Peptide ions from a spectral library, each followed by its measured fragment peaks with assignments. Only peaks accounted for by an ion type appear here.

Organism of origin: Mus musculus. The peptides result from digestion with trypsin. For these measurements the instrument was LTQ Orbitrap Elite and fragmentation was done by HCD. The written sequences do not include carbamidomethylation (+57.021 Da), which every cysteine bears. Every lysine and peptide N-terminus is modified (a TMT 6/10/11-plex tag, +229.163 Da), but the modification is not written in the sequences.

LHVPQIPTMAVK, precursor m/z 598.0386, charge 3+
m/z:101.071 abundance:135 assignment:imm. Q
m/z:110.071 abundance:585 assignment:imm. H
m/z:171.113 abundance:77 assignment:internal-AV
m/z:181.098 abundance:119 assignment:internal-PT-18
m/z:198.124 abundance:182 assignment:internal-PQ-28
m/z:199.108 abundance:149 assignment:internal-PT
m/z:226.119 abundance:267 assignment:internal-PQ
m/z:230.171 abundance:995 assignment:tag ion
m/z:240.660 abundance:106 assignment:b(2)^2+
m/z:315.261 abundance:126 assignment:a(1)
m/z:343.254 abundance:295 assignment:b(1)
m/z:376.278 abundance:399 assignment:y(1)
m/z:402.752 abundance:129 assignment:b(5)^2+
m/z:452.320 abundance:126 assignment:a(2)
m/z:475.347 abundance:213 assignment:y(2)
m/z:480.313 abundance:999 assignment:b(2)
m/z:546.382 abundance:260 assignment:y(3)
m/z:551.382 abundance:151 assignment:a(3)
m/z:579.383 abundance:807 assignment:b(3)
m/z:677.420 abundance:205 assignment:y(4)
m/z:778.479 abundance:188 assignment:y(5)
m/z:804.502 abundance:151 assignment:b(5)
m/z:875.523 abundance:367 assignment:y(6)
Posterior probability: 0.99